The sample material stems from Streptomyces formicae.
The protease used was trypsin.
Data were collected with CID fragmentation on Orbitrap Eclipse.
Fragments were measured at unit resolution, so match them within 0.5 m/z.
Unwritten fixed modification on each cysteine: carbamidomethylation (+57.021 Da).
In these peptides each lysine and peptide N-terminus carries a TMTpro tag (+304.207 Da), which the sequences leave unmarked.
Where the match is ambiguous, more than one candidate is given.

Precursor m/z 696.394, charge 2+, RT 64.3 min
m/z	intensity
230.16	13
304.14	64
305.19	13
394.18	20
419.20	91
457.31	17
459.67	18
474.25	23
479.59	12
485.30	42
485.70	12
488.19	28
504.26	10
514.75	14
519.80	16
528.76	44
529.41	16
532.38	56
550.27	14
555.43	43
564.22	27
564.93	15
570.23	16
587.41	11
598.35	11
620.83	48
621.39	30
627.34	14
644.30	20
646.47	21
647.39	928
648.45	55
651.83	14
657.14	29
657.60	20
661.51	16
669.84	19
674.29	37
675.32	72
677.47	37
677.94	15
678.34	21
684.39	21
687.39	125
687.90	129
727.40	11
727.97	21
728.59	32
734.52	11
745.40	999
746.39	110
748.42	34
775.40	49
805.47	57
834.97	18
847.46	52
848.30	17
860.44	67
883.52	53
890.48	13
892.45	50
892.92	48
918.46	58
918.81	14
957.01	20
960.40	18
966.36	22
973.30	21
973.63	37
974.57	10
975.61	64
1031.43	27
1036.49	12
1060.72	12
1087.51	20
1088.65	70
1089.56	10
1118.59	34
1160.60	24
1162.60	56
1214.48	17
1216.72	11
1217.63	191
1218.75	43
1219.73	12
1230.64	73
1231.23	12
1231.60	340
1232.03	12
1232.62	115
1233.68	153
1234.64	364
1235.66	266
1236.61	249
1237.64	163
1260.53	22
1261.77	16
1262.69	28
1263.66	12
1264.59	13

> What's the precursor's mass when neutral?
The expression (m/z − 1.00728) × 2 evaluates to 1390.773 Da.

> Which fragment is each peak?
y2 +ER 304.14
y4 +GL 474.25
y6 +GL 644.30
y7 +T 745.40
y8 +D 860.44
y9 +I 973.63
b1 +N 419.20
b2 +I 532.38
b3 +D 647.39
b4 +T 748.42
b5 +G 805.47
b6 +L 918.46
b7 +G 975.61
b8 +L 1088.65
b9 +E 1217.63
precursor-18(2+) 687.39
b3 13C 648.45
y7 13C 746.39
y9 13C 974.57
b8 13C 1089.56
b9 13C 1218.75

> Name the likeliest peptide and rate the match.
1. NIDTGLGLER, probability 0.99

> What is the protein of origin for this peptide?
Alanine--tRNA ligase (alaS, A0A291Q3J4), residues 227 to 236.